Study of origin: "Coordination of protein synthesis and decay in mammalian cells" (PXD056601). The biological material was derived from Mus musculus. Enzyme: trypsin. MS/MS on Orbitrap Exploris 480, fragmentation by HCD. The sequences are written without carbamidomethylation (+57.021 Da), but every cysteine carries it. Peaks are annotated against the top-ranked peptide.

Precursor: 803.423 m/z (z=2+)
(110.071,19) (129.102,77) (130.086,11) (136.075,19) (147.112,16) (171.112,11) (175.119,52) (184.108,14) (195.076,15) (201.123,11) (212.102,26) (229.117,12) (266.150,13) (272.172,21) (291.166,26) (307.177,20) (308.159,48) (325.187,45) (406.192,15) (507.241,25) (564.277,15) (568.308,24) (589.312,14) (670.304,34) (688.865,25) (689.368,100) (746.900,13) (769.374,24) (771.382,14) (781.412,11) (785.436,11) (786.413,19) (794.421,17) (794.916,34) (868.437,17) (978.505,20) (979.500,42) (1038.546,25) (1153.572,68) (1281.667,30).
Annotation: 147.11 [y_1] | 291.17 [y_3] | 406.19 [y_4] | 507.24 [y_5] | 670.30 [y_6] | 769.37 [y_7] | 868.44 [y_8] | 1038.55 [y_10] | 1153.57 [y_11] | 1281.67 [y_12] | 212.10 [b_2] | 325.19 [b_3] | 568.31 [b_5] | 129.10 [y_1-H2O] | 130.09 [y_1-NH3] | 689.37 [y_13-NH3²⁺] | 195.08 [b_2-NH3] | 307.18 [b_3-H2O] | 308.16 [b_3-NH3] | 184.11 [a_2] | 794.42 [prec-H2O²⁺] | 794.92 [prec-NH3²⁺] | 171.11 [int(GI)] | 136.08 [Y immonium]
Candidate: NPLKN[Deamidated]GIVVYTDGSK
P(correct): 99%
Modified residues: deamidation on N5 | Chemical formula: C71H116N18O24 | Explained intensity: 70% | Bonds covered: 11 of 14 | Stretches of unproven order: N1-P2, G6-I7, G13-S14